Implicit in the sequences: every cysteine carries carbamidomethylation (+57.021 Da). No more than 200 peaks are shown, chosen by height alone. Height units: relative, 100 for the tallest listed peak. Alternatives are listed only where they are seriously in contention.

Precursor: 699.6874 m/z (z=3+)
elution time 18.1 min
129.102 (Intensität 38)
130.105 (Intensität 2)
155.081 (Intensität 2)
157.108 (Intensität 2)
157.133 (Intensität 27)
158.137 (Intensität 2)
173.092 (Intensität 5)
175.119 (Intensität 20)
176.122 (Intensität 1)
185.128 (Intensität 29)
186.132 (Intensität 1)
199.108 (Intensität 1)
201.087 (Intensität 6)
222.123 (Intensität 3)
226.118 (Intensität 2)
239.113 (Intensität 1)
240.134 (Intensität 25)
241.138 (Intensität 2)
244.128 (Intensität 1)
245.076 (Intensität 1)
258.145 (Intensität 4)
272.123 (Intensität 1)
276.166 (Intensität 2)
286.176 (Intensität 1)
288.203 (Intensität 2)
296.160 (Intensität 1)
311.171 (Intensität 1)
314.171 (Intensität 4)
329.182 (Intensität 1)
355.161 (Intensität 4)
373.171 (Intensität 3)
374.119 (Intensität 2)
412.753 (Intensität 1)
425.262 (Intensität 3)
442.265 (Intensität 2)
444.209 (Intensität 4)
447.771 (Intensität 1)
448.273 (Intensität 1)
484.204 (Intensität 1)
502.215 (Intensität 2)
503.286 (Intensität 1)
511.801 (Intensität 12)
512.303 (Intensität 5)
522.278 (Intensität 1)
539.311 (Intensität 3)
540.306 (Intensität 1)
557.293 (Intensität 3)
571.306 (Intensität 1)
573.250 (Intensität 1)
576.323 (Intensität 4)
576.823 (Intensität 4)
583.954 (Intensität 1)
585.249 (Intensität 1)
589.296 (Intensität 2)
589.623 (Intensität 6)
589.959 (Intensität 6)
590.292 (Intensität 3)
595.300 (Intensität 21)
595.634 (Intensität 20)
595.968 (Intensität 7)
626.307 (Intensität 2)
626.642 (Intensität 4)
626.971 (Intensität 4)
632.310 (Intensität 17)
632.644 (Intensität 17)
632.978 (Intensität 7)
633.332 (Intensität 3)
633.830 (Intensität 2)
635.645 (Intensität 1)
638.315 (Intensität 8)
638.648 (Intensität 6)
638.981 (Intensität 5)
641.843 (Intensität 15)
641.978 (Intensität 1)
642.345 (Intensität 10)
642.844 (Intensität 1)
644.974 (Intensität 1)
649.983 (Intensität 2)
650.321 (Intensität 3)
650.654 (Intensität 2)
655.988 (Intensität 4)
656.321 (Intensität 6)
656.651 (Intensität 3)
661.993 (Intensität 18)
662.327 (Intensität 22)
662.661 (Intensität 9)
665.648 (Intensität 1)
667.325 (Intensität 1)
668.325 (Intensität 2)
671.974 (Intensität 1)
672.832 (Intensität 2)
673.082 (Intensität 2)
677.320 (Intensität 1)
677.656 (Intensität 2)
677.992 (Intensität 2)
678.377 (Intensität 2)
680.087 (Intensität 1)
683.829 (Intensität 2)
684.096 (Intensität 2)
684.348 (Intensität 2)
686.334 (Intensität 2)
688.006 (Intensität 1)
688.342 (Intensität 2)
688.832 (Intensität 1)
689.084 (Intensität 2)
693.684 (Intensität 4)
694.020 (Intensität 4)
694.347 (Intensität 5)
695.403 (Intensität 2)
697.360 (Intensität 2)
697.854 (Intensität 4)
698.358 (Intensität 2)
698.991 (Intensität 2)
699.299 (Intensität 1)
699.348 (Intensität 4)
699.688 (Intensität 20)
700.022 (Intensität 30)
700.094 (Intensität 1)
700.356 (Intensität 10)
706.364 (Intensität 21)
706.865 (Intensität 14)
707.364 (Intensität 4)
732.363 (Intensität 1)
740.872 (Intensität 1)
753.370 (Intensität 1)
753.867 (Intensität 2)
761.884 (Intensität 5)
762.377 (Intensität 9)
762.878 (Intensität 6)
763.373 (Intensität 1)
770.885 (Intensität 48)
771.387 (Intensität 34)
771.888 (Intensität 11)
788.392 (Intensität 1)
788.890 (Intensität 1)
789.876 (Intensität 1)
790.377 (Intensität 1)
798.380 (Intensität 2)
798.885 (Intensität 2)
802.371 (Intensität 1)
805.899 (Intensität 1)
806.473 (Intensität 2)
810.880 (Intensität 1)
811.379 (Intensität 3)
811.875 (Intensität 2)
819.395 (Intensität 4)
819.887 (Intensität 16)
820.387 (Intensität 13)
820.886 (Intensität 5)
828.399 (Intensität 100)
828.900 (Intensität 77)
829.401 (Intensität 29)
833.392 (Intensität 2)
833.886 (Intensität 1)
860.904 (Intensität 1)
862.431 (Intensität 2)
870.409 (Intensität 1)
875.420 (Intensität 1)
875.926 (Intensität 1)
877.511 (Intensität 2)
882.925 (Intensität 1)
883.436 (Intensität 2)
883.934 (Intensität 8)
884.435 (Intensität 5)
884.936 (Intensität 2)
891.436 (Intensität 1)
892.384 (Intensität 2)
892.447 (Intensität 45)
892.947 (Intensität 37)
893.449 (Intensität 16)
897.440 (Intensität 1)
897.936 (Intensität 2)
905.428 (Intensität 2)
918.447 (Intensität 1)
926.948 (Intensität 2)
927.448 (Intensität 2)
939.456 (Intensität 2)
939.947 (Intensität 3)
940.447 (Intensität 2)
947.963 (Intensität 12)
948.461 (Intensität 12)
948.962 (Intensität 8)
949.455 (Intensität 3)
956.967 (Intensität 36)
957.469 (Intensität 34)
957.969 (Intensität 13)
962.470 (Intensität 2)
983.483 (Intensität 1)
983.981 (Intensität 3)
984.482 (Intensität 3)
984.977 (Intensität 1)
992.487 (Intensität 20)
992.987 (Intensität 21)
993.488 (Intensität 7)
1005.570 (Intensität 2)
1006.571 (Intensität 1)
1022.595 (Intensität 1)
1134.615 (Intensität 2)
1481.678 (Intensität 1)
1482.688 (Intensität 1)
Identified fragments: 175.119 y1+, 288.203 y2+, 425.262 y3+, 695.403 y5+, 447.771 y7++, 1022.595 y8+, 511.801 y8++, 576.323 y9++, 641.843 y10++, 706.364 y11++, 770.885 y12++, 828.399 y13++, 892.447 y14++, 595.300 y14+++, 956.967 y15++, 638.315 y15+++, 992.487 y16++, 661.993 y16+++, 185.128 b2+, 314.171 b3+, 442.265 b4+, 557.293 b5+, 686.334 b6+, 905.428 b15++, 157.108 y1-H2O+, 522.278 y4-NH3+, 678.377 y5-NH3+, 806.473 y6-NH3+, 877.511 y7-NH3+, 1005.570 y8-NH3+, 503.286 y8-NH3++, 1134.615 y9-NH3+, 633.332 y10-NH3++, 697.360 y11-H2O++, 697.854 y11-NH3++, 761.884 y12-H2O++, 762.377 y12-NH3++, 819.395 y13-H2O++, 819.887 y13-NH3++, 883.436 y14-H2O++, 883.934 y14-NH3++, 947.963 y15-H2O++, 983.483 y16-H2O++, 983.981 y16-NH3++, 296.160 b3-H2O+, 668.325 b6-H2O+, 157.133 a2+, 286.176 a3+, 693.684 prec-H2O+++, 699.688 prec+++, 173.092 AE-CO internal, 201.087 AE internal, 240.134 EK-H2O internal, 244.128 KD internal, 245.076 DE internal, 258.145 EK internal, 311.171 AEK-H2O internal, 329.182 AEK internal, 355.161 EKD-H2O internal, 373.171 EKD internal, 374.119 DEE internal, 444.209 AEKD internal, 502.215 EKDE internal, 158.137 a2+ isotope, 176.122 y1+ isotope, 186.132 b2+ isotope, 241.138 EK-H2O internal isotope, 448.273 y7++ isotope, 512.303 y8++ isotope, 576.823 y9++ isotope, 595.634 y14+++ isotope, 595.968 y14+++ 2nd isotope, 633.830 y10-NH3++ isotope, 638.648 y15+++ isotope, 638.981 y15+++ 2nd isotope, 642.345 y10++ isotope, 642.844 y10++ 2nd isotope, 662.327 y16+++ isotope, 662.661 y16+++ 2nd isotope, 694.020 prec-H2O+++ isotope, 698.358 y11-NH3++ isotope, 700.022 prec+++ isotope, 700.356 prec+++ 2nd isotope, 706.865 y11++ isotope, 707.364 y11++ 2nd isotope, 762.878 y12-NH3++ isotope, 763.373 y12-NH3++ 2nd isotope, 771.387 y12++ isotope, 771.888 y12++ 2nd isotope, 820.387 y13-NH3++ isotope, 820.886 y13-NH3++ 2nd isotope, 828.900 y13++ isotope, 829.401 y13++ 2nd isotope, 884.435 y14-NH3++ isotope, 884.936 y14-NH3++ 2nd isotope, 892.947 y14++ isotope, 893.449 y14++ 2nd isotope, 948.461 y15-H2O++ isotope, 948.962 y15-H2O++ 2nd isotope, 949.455 y15-H2O++ 3rd isotope, 957.469 y15++ isotope, 957.969 y15++ 2nd isotope, 984.482 y16-NH3++ isotope, 984.977 y16-NH3++ 2nd isotope, 992.987 y16++ isotope, 993.488 y16++ 2nd isotope, 1006.571 y8-NH3+ isotope
Ranked matches:
* LAEKDEEMEQAKRNHLR: very strong
Formula: C86H145N29O30S
Theoretical neutral mass: 2096.0433 Da
Error: -1.4 ppm
Explained intensity: 81%
Bonds covered: 14 of 16
Protein: Myosin-7 (MYH7, P12883)
Order not shown by the fragments: A11-K12, R13-N14

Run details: The sample was obtained from Homo sapiens. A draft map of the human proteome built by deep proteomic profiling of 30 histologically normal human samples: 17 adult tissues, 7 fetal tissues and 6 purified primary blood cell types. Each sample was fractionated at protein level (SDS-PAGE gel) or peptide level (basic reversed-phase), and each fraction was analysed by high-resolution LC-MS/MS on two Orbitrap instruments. The sample: clinical group: histologically normal; time: fetal; material: heart; extract: basic reversed-phase peptide fractionation; method: basic reversed-phase fractionation, LTQ Orbitrap Elite; fraction: 05. Cleaved with trypsin. Which fragmentation method? HCD.